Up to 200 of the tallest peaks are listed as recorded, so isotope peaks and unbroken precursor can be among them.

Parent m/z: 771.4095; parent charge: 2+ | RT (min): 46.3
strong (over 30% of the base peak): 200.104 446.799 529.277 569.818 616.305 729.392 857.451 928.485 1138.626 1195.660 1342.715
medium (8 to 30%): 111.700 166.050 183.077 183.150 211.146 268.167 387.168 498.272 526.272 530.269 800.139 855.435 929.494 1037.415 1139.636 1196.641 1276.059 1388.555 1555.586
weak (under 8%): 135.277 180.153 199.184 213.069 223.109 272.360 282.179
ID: AQFGPLAQLSPQER
Match confidence: almost certain, 99%
Elemental formula: C68H108N20O21
Matched intensity: 77%
Cleavages seen: 8 of 13
Protein match: Signal transducer and activator of transcription 5B (STAT5B, P51692)
Protein's organism: Homo sapiens
Order taken from the database: A1-Q2, P5-L6, P11-R14
Peak assignments:
  529.277 y4
  729.392 y6
  616.305 y5
  928.485 y8
  1195.660 y11
  1138.626 y10
  857.451 y7
  200.104 b2
  1342.715 y12
  569.818 y10^2
  183.077 b2-NH3
  929.494 y8 isotope
  1139.636 y10 isotope
  183.150 internal-PL-CO
  387.168 b4-NH3
  268.167 internal-GPL
  211.146 internal-PL

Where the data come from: The biological source of the sample is Homo sapiens. Ions fragmented via HCD.